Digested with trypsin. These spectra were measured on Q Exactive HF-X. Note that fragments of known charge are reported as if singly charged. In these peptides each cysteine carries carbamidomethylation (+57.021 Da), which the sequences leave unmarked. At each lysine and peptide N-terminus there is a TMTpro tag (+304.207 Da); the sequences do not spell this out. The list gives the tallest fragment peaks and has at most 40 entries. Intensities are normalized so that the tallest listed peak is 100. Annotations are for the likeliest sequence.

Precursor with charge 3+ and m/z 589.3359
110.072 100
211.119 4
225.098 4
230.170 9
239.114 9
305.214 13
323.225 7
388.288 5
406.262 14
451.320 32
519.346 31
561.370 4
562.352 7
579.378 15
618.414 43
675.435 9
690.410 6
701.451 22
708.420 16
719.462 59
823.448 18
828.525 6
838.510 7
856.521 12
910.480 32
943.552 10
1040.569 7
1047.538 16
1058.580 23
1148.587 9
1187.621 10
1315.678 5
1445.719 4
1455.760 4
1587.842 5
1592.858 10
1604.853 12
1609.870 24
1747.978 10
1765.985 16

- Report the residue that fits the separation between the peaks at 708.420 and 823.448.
  Difference 115.028, in line with aspartate (D) (residue mass 115.027).

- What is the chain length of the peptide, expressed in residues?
  10 residues long.

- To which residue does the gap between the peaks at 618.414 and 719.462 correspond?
  The residue mass of threonine (T) is 101.048, which matches the gap of 101.048.

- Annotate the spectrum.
  y1 +K = 451.320, y2 +Q = 579.378, y3 +E = 708.420, y4 +D = 823.448, y5 +S = 910.480, y6 +H = 1047.538, y7 +T = 1148.587, b1 +T = 406.262, b2 +L = 519.346, b3 +V = 618.414, b4 +T = 719.462, b5 +H = 856.521, b6 +S = 943.552, b7 +D = 1058.580, b8 +E = 1187.621, b9 +Q = 1315.678, y2-H2O = 561.370, y2-NH3 = 562.352, y3-H2O = 690.410, b4-H2O = 701.451, b5-H2O = 838.510, b7-H2O = 1040.569, a5 = 828.525, prec = 1765.985, TH-CO internal = 211.119, HS internal = 225.098, TH internal = 239.114, imm H = 110.072, whole tag = 305.214

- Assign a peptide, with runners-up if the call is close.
  #1 TLVTHSDEQK	99%

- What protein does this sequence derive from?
  receptor protein-tyrosine kinase (LOC103067466, A0A9F3QSG0), residues 596 to 605.

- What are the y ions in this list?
  y1, y2, y3, y4, y5, y6 and y7.